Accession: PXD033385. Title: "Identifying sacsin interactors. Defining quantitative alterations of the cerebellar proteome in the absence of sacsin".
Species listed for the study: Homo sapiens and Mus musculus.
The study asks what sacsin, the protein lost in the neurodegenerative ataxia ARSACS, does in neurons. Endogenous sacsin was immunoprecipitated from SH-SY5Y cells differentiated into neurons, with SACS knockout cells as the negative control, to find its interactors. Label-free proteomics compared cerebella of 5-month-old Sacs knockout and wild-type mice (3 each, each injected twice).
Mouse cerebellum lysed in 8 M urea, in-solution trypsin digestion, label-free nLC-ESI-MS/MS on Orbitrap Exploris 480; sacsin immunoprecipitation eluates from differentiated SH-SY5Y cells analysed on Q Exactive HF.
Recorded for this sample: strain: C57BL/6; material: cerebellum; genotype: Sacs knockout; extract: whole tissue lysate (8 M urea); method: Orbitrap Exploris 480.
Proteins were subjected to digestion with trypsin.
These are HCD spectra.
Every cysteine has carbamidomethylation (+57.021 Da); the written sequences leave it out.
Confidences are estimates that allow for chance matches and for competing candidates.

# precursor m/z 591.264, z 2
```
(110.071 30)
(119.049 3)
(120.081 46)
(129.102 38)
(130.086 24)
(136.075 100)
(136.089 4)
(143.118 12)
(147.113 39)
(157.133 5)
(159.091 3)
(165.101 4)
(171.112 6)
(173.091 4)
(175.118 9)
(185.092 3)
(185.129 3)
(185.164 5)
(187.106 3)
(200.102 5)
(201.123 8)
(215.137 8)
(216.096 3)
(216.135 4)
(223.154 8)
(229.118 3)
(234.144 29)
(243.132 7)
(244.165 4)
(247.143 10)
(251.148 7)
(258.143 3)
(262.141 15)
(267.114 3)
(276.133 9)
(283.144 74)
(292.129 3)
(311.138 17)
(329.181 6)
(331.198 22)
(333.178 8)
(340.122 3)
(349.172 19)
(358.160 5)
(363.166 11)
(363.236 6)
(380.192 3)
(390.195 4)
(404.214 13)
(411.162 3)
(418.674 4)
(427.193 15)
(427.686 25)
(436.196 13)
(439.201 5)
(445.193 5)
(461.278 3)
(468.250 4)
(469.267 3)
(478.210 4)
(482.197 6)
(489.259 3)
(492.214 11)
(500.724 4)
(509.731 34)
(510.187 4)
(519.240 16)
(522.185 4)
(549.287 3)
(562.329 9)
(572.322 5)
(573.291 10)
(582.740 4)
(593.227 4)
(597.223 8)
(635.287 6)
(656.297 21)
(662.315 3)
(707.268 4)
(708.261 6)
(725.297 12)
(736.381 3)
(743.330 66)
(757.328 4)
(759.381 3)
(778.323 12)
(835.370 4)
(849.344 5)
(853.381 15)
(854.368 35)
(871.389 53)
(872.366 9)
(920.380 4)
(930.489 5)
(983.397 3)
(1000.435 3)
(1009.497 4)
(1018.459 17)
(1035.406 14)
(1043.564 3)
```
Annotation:
* 147.11 = y1
* 262.14 = y2
* 333.18 = y3
* 404.21 = y4
* 519.24 = y5
* 656.30 = y6
* 743.33 = y7
* 871.39 = y8
* 436.20 = y8++
* 1018.46 = y9
* 509.73 = y9++
* 311.14 = b2
* 439.20 = b3
* 778.32 = b6
* 849.34 = b7
* 920.38 = b8
* 1035.41 = b9
* 129.10 = y1-H2O
* 130.09 = y1-NH3
* 363.17 = y7-H2O++
* 853.38 = y8-H2O
* 854.37 = y8-NH3
* 427.19 = y8-H2O++
* 427.69 = y8-NH3++
* 1000.44 = y9-H2O
* 500.72 = y9-H2O++
* 283.14 = a2
* 582.74 = p-NH3++
* 216.10 = internal QS
* 276.13 = internal FQ
* 340.12 = internal SHD
* 411.16 = internal SHDA
* 110.07 = Imm-H
* 120.08 = Imm-F
* 136.08 = Imm-Y
Best match: YFQSHDAADK (high, 99%)
Chemical formula: C52H72N14O18 | Theoretical neutral mass: 1180.5149 Da | Matched intensity: 67% | Bond coverage: 9 of 9 | Species: Mus musculus | Stretches of unproven order: none